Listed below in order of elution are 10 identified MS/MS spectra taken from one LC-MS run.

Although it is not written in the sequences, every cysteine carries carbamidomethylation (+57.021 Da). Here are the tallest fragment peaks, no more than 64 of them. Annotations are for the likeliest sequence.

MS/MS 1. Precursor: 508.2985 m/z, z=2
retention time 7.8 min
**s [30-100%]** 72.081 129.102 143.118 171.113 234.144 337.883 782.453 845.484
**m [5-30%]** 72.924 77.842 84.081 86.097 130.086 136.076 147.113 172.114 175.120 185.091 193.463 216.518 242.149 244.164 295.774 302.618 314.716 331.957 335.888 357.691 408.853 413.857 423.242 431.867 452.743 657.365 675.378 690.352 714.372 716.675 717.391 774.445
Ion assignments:
* 147.113 = y(1) +K
* 234.144 = y(2) +S
* 675.378 = y(6)
* 774.445 = y(7) +V
* 845.484 = y(8) +A
* 423.242 = y(8)²⁺
* 171.113 = b(2) +AV
* 242.149 = b(3) +A
* 782.453 = b(8)
* 129.102 = y(1)-H2O
* 130.086 = y(1)-NH3
* 657.365 = y(6)-H2O
* 143.118 = a(2)
* 72.081 = imm(V)
* 84.081 = imm(K-NH3)
* 86.097 = imm(L/I)
Likeliest peptide: AVAVIRGDSK 99%
Precursor error: +0.2 ppm; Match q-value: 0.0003; Protein match: Superoxide dismutase [Cu-Zn] (ASPBRDRAFT_54311, A0A1L9UL68); Position in protein: 4-13

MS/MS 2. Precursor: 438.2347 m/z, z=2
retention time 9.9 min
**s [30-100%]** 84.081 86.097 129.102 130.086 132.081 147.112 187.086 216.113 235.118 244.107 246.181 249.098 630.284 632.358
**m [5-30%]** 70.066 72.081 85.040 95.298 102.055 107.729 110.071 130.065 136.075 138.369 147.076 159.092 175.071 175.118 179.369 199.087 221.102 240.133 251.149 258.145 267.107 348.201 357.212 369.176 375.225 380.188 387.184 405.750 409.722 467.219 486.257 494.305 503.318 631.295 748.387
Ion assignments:
* 147.112 = y(1) +K
* 246.181 = y(2) +V
* 375.225 = y(3) +E
* 503.318 = y(4) +K
* 632.358 = y(5) +E
* 409.722 = y(6)²⁺ +W
* 244.107 = b(2) +GW
* 630.284 = b(5) +EKE
* 129.102 = y(1)-H2O
* 130.086 = y(1)-NH3
* 357.212 = y(3)-H2O
* 216.113 = a(2)
* 369.176 = int. EKE-H2O
* 387.184 = int. EKE
* 486.257 = int. EKEV
* 72.081 = imm(V)
* 84.081 = imm(K-NH3)
* 102.055 = imm(E)
* 159.092 = imm(W)
Likeliest peptide: GWEKEVK 99%
Precursor error: -0.0 ppm; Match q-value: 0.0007; Protein match: Elongation factor 1-alpha (ASPBRDRAFT_180763, A0A1L9UG37); Position in protein: 212-218

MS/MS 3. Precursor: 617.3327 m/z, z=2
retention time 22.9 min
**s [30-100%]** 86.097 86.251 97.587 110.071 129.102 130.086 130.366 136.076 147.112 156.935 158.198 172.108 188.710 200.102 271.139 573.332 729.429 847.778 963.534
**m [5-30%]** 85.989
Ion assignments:
* 147.112 = y(1) +K
* 573.332 = y(6)
* 729.429 = y(8) +GV
* 963.534 = y(10) +AY
* 200.102 = b(2) +QA
* 271.139 = b(3) +A
* 129.102 = y(1)-H2O
* 130.086 = y(1)-NH3
* 172.108 = a(2)
* 136.076 = imm(Y)
Likeliest peptide: QAAAYGVGVAAQK 90%
Precursor error: -0.4 ppm; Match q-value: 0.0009; Protein match: Importin N-terminal domain-containing protein (ASPBRDRAFT_56481, A0A1L9UGB0); Position in protein: 927-939

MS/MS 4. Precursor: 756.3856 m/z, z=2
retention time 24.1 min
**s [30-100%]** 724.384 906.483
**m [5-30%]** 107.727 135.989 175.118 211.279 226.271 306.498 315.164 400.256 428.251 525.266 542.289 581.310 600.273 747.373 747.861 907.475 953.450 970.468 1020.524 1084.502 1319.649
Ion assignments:
* 175.118 = y(1) +R
* 970.468 = y(8)
* 1084.502 = y(9) +N
* 315.164 = b(3) +KGE
* 428.251 = b(4) +I
* 542.289 = b(5) +N
* 581.310 = y(5)-CH4SO
* 953.450 = y(8)-NH3
* 525.266 = b(5)-NH3
* 1319.649 = b(12)-H2O
* 724.384 = prec-CH4SO²⁺
* 747.373 = prec-H2O²⁺
* 747.861 = prec-NH3²⁺
Likeliest peptide: KGEINPLDM[+15.9949]VSHR 90%
Precursor error: +0.3 ppm; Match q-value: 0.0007; Protein match: Alcohol dehydrogenase-like N-terminal domain-containing protein (ASPBRDRAFT_45633, A0A1L9UCB3); Position in protein: 392-404

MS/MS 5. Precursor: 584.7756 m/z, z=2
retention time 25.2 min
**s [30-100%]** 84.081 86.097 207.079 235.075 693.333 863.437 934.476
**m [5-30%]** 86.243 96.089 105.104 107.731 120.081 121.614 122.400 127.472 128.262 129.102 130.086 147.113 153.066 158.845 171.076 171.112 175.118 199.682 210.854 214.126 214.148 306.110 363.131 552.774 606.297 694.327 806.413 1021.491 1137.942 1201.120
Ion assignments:
* 175.118 = y(1) +R
* 606.297 = y(5)
* 693.333 = y(6) +S
* 806.413 = y(7) +I
* 863.437 = y(8) +G
* 934.476 = y(9) +A
* 1021.491 = y(10) +S
* 235.075 = b(2) +M[+15.9949]S
* 306.110 = b(3) +A
* 363.131 = b(4) +G
* 171.076 = b(2)-CH4SO
* 207.079 = a(2)
* 552.774 = prec-CH4SO²⁺
* 171.112 = int. GI
* 86.097 = imm(L/I)
Likeliest peptide: M[+15.9949]SAGISCTLGR 99%
Precursor error: -0.8 ppm; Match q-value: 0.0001; Protein match: Pyruvate decarboxylase (ASPBRDRAFT_116396, A0A1L9UWP5); Position in protein: 137-147

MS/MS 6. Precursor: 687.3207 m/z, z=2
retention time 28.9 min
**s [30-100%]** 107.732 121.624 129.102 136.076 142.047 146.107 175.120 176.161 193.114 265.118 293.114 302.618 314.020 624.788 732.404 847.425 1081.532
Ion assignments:
* 175.120 = y(1) +R
* 732.404 = y(7)
* 847.425 = y(8) +D
* 1081.532 = y(10) +AY
* 293.114 = b(2) +YE
* 265.118 = a(2)
* 136.076 = imm(Y)
Likeliest peptide: YEAYDAATSVQR 90%
Precursor error: +0.7 ppm; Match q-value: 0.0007; Protein match: Fatty acid synthase subunit alpha (ASPBRDRAFT_205359, A0A1L9UUG5); Position in protein: 65-76

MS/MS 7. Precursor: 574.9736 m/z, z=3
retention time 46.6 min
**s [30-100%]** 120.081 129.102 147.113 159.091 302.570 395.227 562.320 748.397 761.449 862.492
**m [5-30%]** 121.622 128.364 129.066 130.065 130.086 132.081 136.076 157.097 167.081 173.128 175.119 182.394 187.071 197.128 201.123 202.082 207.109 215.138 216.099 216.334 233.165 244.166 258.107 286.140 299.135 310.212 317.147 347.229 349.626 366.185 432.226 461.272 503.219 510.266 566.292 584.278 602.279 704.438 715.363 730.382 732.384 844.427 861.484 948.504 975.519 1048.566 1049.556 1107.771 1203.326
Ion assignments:
* 147.113 = y(1) +K
* 347.229 = y(3) +TV
* 461.272 = y(4) +N
* 562.320 = y(5) +T
* 748.397 = y(6) +W
* 861.484 = y(7) +L
* 975.519 = b(8)
* 129.102 = y(1)-H2O
* 130.086 = y(1)-NH3
* 730.382 = y(6)-H2O
* 844.427 = b(7)-H2O
* 233.165 = a(2)
* 173.128 = int. SL-CO
* 201.123 = int. SL
* 216.099 = int. TN
* 258.107 = int. EQ
* 299.135 = int. TNT-H2O
* 317.147 = int. TNT
* 120.081 = imm(F)
* 159.091 = imm(W)
Likeliest peptide: FLKEQESLWTNTVK 99%
Precursor error: +0.1 ppm; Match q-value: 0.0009; Protein match: D-lactate dehydratase (ASPBRDRAFT_55425, A0A1L9UKH0); Position in protein: 71-84
Probable second peptide in the scan: VGETGPLVFTK (2+), giving b(2) 157.097, b(3) 286.140, y(3) 395.227, y(6) 704.438, y(10) 1048.566

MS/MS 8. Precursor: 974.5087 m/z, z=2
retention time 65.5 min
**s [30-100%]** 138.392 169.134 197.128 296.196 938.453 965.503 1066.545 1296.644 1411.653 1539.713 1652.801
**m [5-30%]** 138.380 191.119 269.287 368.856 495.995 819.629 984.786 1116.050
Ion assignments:
* 965.503 = y(8)
* 1066.545 = y(9) +T
* 1296.644 = y(11) +TE
* 1411.653 = y(12) +D
* 1539.713 = y(13) +Q
* 1652.801 = y(14) +L
* 197.128 = b(2) +VP
* 296.196 = b(3) +V
* 169.134 = a(2)
Likeliest peptide: VPVLQDTETGIQIYESR 90%
Precursor error: +4.1 ppm; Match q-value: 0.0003; Protein match: GST N-terminal domain-containing protein (ASPBRDRAFT_35578, A0A1L9U2M5); Position in protein: 615-631

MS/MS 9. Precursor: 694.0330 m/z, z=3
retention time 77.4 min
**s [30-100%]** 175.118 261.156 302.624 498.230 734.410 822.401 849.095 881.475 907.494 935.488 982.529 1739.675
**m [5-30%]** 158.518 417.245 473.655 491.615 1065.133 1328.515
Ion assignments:
* 261.156 = y(2) +NK
* 417.245 = y(4) +GV
* 734.410 = y(7) +GFI
* 881.475 = y(8) +F
* 982.529 = y(9) +T
* 498.230 = b(4)
* 822.401 = b(8)
* 935.488 = b(9) +I
* 907.494 = a(9)
Likeliest peptide: RPEDPIGGIYTFGFIGVNK 90%
Precursor error: -0.8 ppm; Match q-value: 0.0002; Protein match: Uncharacterized protein (ASPBRDRAFT_201675, A0A1L9U1N3); Position in protein: 216-234

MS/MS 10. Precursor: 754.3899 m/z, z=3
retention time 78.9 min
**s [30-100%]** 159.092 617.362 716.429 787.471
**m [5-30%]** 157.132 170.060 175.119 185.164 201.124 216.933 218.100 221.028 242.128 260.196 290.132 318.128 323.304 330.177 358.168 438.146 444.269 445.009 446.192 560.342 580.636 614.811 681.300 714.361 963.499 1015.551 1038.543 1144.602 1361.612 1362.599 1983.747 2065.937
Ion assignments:
* 260.196 = y(2) +IK
* 560.342 = y(6)
* 617.362 = y(7) +G
* 716.429 = y(8) +V
* 787.471 = y(9) +A
* 1144.602 = y(12) +EDL
* 318.128 = b(2) +WM
* 446.192 = b(3) +Q
* 1361.612 = b(11)
* 681.300 = b(11)²⁺
* 963.499 = y(19)-H2O²⁺
* 290.132 = a(2)
* 159.092 = imm(W)
Likeliest peptide: WMQSDIKDIEDLAVGSGGVIK 90%
Precursor error: +3.1 ppm; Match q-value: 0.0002; Protein match: Rieske domain-containing protein (ASPBRDRAFT_43625, A0A1L9UKJ0); Position in protein: 438-458

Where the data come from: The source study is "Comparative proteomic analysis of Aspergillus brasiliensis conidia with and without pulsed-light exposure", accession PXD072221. Sample species: Aspergillus brasiliensis CBS 101740. Experimental condition: strain: CBS 101740; material: conidia; treatment: pulsed light; dose: 1.24 J/cm2. The enzyme used for digestion was trypsin. The spectra were recorded on Q Exactive HF.